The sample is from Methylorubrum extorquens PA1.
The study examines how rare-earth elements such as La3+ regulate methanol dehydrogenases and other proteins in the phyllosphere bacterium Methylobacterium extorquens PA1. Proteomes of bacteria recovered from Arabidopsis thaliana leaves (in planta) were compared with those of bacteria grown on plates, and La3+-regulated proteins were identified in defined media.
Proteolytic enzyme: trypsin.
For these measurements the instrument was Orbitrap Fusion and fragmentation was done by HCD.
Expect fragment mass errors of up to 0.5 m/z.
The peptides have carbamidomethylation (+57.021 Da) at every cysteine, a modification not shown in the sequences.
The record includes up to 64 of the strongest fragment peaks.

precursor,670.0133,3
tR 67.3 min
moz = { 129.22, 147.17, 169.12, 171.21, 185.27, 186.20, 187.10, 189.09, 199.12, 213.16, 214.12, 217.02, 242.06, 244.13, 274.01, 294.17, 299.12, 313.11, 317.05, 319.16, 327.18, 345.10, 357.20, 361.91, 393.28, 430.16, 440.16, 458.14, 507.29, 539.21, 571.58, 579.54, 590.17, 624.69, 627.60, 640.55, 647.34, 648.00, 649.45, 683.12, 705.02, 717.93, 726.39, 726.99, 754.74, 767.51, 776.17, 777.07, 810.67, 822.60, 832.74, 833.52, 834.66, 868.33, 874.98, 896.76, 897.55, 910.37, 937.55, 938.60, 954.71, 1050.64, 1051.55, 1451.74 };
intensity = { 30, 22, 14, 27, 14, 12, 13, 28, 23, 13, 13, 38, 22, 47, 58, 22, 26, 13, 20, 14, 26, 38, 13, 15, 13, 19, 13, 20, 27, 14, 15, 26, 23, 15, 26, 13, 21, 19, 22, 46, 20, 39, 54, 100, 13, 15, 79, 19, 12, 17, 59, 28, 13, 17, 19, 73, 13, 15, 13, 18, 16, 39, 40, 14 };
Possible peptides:
#1 TDGALVSAN[+0.9840]KLDDTVNVFK: 0.90
Chemical formula: C87H142N22O32
Monoisotopic mass: 2007.0161 Da
Explained intensity: 49%
Backbone bonds with an ion: 14 of 18
Neutral mass: 2007.018 Da
Ion assignments: 147.17 is y1 | 294.17 is y2 | 393.28 is y3 | 507.29 is y4 | 937.55 is y8 | 1050.64 is y9 | 590.17 is y10(2+) | 647.34 is y11(2+) | 683.12 is y12(2+) | 1451.74 is y13 | 726.39 is y13(2+) | 776.17 is y14(2+) | 832.74 is y15(2+) | 868.33 is y16(2+) | 896.76 is y17(2+) | 217.02 is b2 | 274.01 is b3 | 345.10 is b4 | 458.14 is b5 | 199.12 is b2-H2O | 327.18 is b4-H2O | 440.16 is b5-H2O | 539.21 is b6-H2O | 189.09 is a2 | 430.16 is a5